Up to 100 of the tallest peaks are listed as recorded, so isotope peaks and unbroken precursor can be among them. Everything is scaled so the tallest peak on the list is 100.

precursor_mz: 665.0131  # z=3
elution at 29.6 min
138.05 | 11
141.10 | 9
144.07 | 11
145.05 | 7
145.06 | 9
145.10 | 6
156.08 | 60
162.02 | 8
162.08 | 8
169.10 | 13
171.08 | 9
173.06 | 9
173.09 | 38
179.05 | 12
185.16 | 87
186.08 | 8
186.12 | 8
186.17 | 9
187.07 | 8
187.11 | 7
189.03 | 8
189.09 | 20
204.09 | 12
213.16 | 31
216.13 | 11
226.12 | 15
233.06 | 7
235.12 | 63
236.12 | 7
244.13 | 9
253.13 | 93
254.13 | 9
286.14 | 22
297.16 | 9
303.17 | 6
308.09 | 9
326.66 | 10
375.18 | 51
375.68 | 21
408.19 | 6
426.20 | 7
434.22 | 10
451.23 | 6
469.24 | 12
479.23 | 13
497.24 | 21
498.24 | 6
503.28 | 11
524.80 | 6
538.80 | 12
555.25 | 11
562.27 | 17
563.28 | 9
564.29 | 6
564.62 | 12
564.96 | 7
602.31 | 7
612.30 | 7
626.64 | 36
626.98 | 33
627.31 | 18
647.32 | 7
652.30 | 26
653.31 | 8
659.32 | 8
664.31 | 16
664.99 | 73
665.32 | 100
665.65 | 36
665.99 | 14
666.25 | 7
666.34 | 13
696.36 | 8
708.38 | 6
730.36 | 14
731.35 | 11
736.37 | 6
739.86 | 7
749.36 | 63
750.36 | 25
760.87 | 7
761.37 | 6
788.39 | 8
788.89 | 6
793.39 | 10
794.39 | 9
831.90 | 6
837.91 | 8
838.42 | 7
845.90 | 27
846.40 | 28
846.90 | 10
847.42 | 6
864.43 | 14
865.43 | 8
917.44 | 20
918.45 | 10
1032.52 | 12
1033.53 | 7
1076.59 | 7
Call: LVSSKPQAHGAPAPPSGSAPH
Confidence: confident, 99%
Competing matches: -
Molecular formula: C87H137N27O27; Precursor error: -0.1 ppm; Share of listed intensity explained: 47%; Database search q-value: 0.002; Protein match: Pro-adrenomedullin (ADM, P35318); Residues: 163-183; Stretches of unproven order: S4-K5, P6-G10, P12-A13, S16-A19
Fragment ions: int. AP-CO (141.10) | int. SG (145.06) | y1+ (156.08) | int. AP (169.10) | a2+ (185.16) | a2+ 13C (186.17) | int. VS (187.11) | b2+ (213.16) | int. SK (216.13) | int. PQ (226.12) | y2-H2O+ (235.12) | y2-H2O+ 13C (236.12) | y2+ (253.13) | y2+ 13C (254.13) | int. PQA (297.16) | int. SSK (303.17) | y7++ (326.66) | y8++ (375.18) | y8++ 13C (375.68) | int. PPSGS (426.20) | int. PPSGSA (497.24) | int. PPSGSA 13C (498.24) | b10++ (503.28) | b11++ (538.80) | y6+ (555.25) | int. PQAHGA (562.27) | int. PQAHGA 13C (563.28) | y20+++ (627.31) | y7+ (652.30) | y7+ 13C (653.31) | y16++ (739.86) | y8+ (749.36) | y8+ 13C (750.36) | y18++ (847.42) | y10+ (917.44) | y10+ 13C (918.45) | b11+ (1076.59)

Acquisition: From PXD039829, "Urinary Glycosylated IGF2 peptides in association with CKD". Organism(s): Homo sapiens. Sample details: material: urine; method: CE-MS/MS, Orbitrap Velos, positive mode, HCD. Keep in mind that nobody digested this sample with a protease before measuring it.